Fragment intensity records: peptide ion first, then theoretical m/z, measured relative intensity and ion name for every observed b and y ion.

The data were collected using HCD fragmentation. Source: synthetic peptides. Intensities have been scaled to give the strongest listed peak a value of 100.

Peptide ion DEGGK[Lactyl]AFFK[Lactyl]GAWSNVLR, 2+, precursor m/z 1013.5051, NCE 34
pk 175.1190 32 [y1]
pk 245.0768 9 [b2]
pk 288.2030 12 [y2]
pk 302.0983 6 [b3]
pk 359.1198 5 [b4]
pk 387.2714 3 [y3]
pk 501.3144 5 [y4]
pk 559.2358 5 [b5]
pk 588.3464 19 [y5]
pk 630.2729 9 [b6]
pk 774.4257 25 [y6]
pk 845.4628 14 [y7]
pk 902.4843 100 [y8]
pk 1102.6003 56 [y9]
pk 1249.6688 77 [y10]
pk 1396.7372 74 [y11]
pk 1467.7743 65 [y12]

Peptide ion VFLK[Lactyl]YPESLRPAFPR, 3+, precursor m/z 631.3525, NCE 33
pk 175.1190 9 [y1]
pk 247.1441 29 [b2]
pk 272.1717 2 [y2]
pk 360.2282 3 [b3]
pk 472.2773 10 [y8(2+)]
pk 560.3442 2 [b4]
pk 585.3250 56 [y10(2+)]
pk 587.3300 9 [y5]
pk 666.8566 100 [y11(2+)]
pk 766.9146 90 [y12(2+)]
pk 823.4567 91 [y13(2+)]
pk 896.9908 16 [y14(2+)]

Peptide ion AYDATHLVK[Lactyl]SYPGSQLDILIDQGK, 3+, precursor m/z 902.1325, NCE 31
pk 147.1128 38 [y1]
pk 204.1343 37 [y2]
pk 235.1077 20 [b2]
pk 330.1428 9 [b6(2+)]
pk 332.1928 40 [y3]
pk 350.1347 19 [b3]
pk 386.6848 2 [b7(2+)]
pk 421.1718 3 [b4]
pk 436.2191 1 [b8(2+)]
pk 447.2198 68 [y4]
pk 522.2195 3 [b5]
pk 536.2771 16 [b9(2+)]
pk 560.3038 52 [y5]
pk 571.8244 1 [y10(2+)]
pk 579.7931 7 [b10(2+)]
pk 659.2784 26 [b6]
pk 673.3879 51 [y6]
pk 692.3776 100 [y13(2+)]
pk 709.8512 2 [b12(2+)]
pk 738.3619 2 [b13(2+)]
pk 772.3624 62 [b7]
pk 773.9092 3 [y14(2+)]
pk 786.4720 34 [y7]
pk 845.9072 2 [b15(2+)]
pk 871.4308 72 [b8]
pk 901.4989 58 [y8]
pk 1014.5830 34 [y9]
pk 1071.5469 42 [b9]
pk 1129.5887 1 [b20(2+)]
pk 1142.6416 8 [y10]
pk 1158.5790 30 [b10]
pk 1229.6736 16 [y11]
pk 1279.6423 1 [b23(2+)]
pk 1286.6951 14 [y12]
pk 1321.6423 22 [b11]
pk 1383.7478 71 [y13]
pk 1418.6951 1 [b12]
pk 1475.7166 2 [b13]
pk 1562.7485 1 [b14]

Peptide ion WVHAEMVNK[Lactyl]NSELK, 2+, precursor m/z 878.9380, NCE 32
pk 147.1128 65 [y1]
pk 260.1969 52 [y2]
pk 286.1550 13 [b2]
pk 389.2395 5 [y3]
pk 423.2139 79 [b3]
pk 476.2715 51 [y4]
pk 494.2510 29 [b4]
pk 590.3144 33 [y5]
pk 632.3161 14 [y10(2+)]
pk 736.3641 100 [y12(2+)]
pk 754.3341 31 [b6]
pk 790.4305 3 [y6]
pk 853.4025 9 [b7]
pk 904.4734 73 [y7]
pk 967.4454 4 [b8]
pk 1003.5419 9 [y8]
pk 1134.5823 72 [y9]
pk 1263.6249 39 [y10]
pk 1281.6045 11 [b10]
pk 1334.6620 58 [y11]
pk 1471.7209 26 [y12]

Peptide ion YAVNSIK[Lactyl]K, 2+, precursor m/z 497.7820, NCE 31
pk 147.1128 17 [y1]
pk 235.1077 100 [b2]
pk 274.1761 1 [y4(2+)]
pk 331.1976 3 [y5(2+)]
pk 334.1761 8 [b3]
pk 347.2289 48 [y2]
pk 380.7318 2 [y6(2+)]
pk 416.2504 1 [y7(2+)]
pk 448.2191 2 [b4]
pk 460.3130 11 [y3]
pk 535.2511 2 [b5]
pk 547.3450 30 [y4]
pk 648.3351 1 [b6]
pk 661.3879 63 [y5]
pk 760.4564 71 [y6]
pk 831.4935 41 [y7]
pk 848.4512 1 [b7]

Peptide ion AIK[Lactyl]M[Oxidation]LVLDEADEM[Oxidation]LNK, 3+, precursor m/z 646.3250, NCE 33
pk 147.1128 96 [y1]
pk 185.1284 29 [b2]
pk 261.1557 75 [y2]
pk 266.6436 30 [b4(2+)]
pk 374.2398 22 [y3]
pk 385.2445 52 [b3]
pk 521.2752 25 [y4]
pk 532.2800 66 [b4]
pk 645.3640 100 [b5]
pk 650.3178 29 [y5]
pk 744.4324 36 [b6]
pk 765.3447 33 [y6]
pk 836.3818 37 [y7]
pk 965.4244 38 [y8]
pk 1080.4514 30 [y9]
pk 1193.5354 23 [y10]

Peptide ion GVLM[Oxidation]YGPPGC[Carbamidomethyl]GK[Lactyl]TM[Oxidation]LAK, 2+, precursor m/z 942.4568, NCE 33
pk 147.1128 13 [y1]
pk 157.0972 15 [b2]
pk 218.1499 15 [y2]
pk 270.1812 72 [b3]
pk 331.2340 10 [y3]
pk 417.2166 30 [b4]
pk 478.2694 9 [y4]
pk 579.3171 14 [y5]
pk 580.2800 5 [b5]
pk 637.3014 5 [b6]
pk 652.8205 56 [y12(2+)]
pk 734.3542 3 [b7]
pk 779.4332 4 [y6]
pk 836.4546 11 [y7]
pk 1053.5067 8 [y9]
pk 1105.4805 2 [b11]
pk 1304.6337 100 [y12]

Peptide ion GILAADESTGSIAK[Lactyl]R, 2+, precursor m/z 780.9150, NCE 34
pk 171.1128 33 [b2]
pk 175.1190 24 [y1]
pk 284.1969 60 [b3]
pk 355.2340 18 [b4]
pk 375.2350 8 [y2]
pk 426.2711 4 [b5]
pk 446.2722 21 [y3]
pk 541.2980 2 [b6]
pk 559.3562 9 [y4]
pk 646.3882 14 [y5]
pk 703.4097 45 [y6]
pk 804.4574 43 [y7]
pk 891.4894 80 [y8]
pk 1020.5320 54 [y9]
pk 1135.5590 96 [y10]
pk 1206.5961 100 [y11]
pk 1277.6332 67 [y12]
pk 1390.7173 11 [y13]

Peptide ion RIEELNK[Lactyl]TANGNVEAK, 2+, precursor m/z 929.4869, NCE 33
pk 147.1128 35 [y1]
pk 218.1499 100 [y2]
pk 347.1925 31 [y3]
pk 399.2350 25 [b3]
pk 446.2609 20 [y4]
pk 528.2776 23 [b4]
pk 560.3038 12 [y5]
pk 617.3253 20 [y6]
pk 641.3617 37 [b5]
pk 649.8386 41 [b11(2+)]
pk 731.3682 17 [y7]
pk 755.4046 36 [b6]
pk 756.3943 28 [b13(2+)]
pk 802.4053 21 [y8]
pk 903.4531 18 [y9]
pk 955.5207 70 [b7]
pk 1056.5684 38 [b8]
pk 1127.6055 63 [b9]
pk 1217.6121 12 [y11]
pk 1241.6484 53 [b10]
pk 1298.6699 27 [b11]
pk 1412.7129 68 [b12]
pk 1511.7812 23 [b13]
pk 1640.8239 79 [b14]
pk 1711.8610 15 [b15]

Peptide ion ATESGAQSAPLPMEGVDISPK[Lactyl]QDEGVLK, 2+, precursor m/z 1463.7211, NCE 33
pk 147.1128 6 [y1]
pk 302.1347 7 [b3]
pk 416.2867 16 [y4]
pk 545.3293 15 [y5]
pk 645.2839 13 [b7]
pk 660.3563 26 [y6]
pk 732.3159 20 [b8]
pk 788.4149 14 [y7]
pk 803.3530 19 [b9]
pk 900.4058 10 [b10]
pk 957.4799 9 [y17(2+)]
pk 1013.4898 9 [b11]
pk 1085.5837 100 [y9]
pk 1172.6157 84 [y10]
pk 1285.6998 34 [y11]
pk 1400.7268 34 [y12]
pk 1499.7952 10 [y13]
pk 1556.8167 22 [y14]
pk 1685.8593 10 [y15]
pk 1913.9525 42 [y17]

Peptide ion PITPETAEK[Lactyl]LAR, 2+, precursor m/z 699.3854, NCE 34
pk 175.1190 10 [y1]
pk 211.1441 39 [b2]
pk 246.1561 2 [y2]
pk 312.1918 23 [b3]
pk 359.2401 2 [y3]
pk 543.7931 15 [y9(2+)]
pk 559.3562 5 [y4]
pk 594.3170 10 [y10(2+)]
pk 688.3988 4 [y5]
pk 759.4359 7 [y6]
pk 860.4836 17 [y7]
pk 989.5262 10 [y8]
pk 1086.5790 100 [y9]
pk 1187.6266 37 [y10]
pk 1300.7107 6 [y11]